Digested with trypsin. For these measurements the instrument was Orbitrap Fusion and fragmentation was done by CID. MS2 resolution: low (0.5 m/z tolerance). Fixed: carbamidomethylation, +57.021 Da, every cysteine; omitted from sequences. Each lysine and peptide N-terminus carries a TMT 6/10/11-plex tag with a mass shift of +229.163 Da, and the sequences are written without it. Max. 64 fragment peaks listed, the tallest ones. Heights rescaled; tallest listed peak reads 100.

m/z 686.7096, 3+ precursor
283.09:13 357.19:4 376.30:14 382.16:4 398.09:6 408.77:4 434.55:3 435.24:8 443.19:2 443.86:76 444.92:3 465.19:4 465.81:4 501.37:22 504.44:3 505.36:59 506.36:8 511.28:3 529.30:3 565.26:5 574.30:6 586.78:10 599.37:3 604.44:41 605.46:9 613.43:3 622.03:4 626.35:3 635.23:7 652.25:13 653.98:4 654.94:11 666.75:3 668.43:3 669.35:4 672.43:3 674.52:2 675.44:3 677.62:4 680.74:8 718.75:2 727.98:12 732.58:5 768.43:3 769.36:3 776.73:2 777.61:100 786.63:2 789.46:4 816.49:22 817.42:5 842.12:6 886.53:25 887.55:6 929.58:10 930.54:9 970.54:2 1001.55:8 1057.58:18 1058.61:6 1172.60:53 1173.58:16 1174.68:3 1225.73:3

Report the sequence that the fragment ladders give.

A neutral mass of 2057.107 Da follows from the precursor at m/z 686.7096 with charge 3+.

Series: y; read from: C-terminus; start: water plus a proton (19.018):
y1 376.30: +357.28 = K(+229.16)
y2 505.36: +129.06 = E
y3 604.44: +99.08 = V
y4 732.58: +128.14 = Q
y5 789.46: +56.88 = G
y6 886.53: +97.07 = P
y7 1001.55: +115.02 = D
From: last y ion; to: whole peptide (MH+); difference: 1056.56 = a gap that this step does not resolve

b ions in order from the N-terminus, measured from a proton (1.007):
b ion 574.30: +573.29 = a gap that this step does not resolve
b ion 816.49: +242.19 = maybe E + L/I, or N + Q; order not shown
b ion 929.58: +113.09 = L/I
b ion 1057.58: +128.00 = Q
b ion 1172.60: +115.02 = D

These singly charged ions give only part of the sequence: [573.29 Da][242.19 Da]LQDPGQVEK. I and L are not distinguished.

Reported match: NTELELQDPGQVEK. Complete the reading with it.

573.29 Da is (+229.16)-NTE, whose residues add up to 573.296.
242.19 Da is LE, whose residues add up to 242.127.
Whole peptide: calculated 2057.105 Da, measured 2057.107.

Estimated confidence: 99%
Ions assigned: {"y1": 376.30, "y6^2": 443.86, "y7^2": 501.37, "y2": 505.36, "y2 13C": 506.36, "b7^2": 529.30, "y8^2": 565.26, "b3": 574.30, "b8^2": 586.78, "y3": 604.44, "y3 13C": 605.46, "y9^2": 622.03, "b9-H2O^2": 626.35, "b10-H2O^2": 654.94, "b4-H2O": 669.35, "b11^2": 727.98, "y4": 732.58, "b12-H2O^2": 768.43, "b12^2": 777.61, "y5": 789.46, "b5": 816.49, "b5 13C": 817.42, "b13^2": 842.12, "y6": 886.53, "y6 13C": 887.55, "b6": 929.58, "y7": 1001.55, "b7": 1057.58, "b7 13C": 1058.61, "b8": 1172.60, "b8 13C": 1173.58}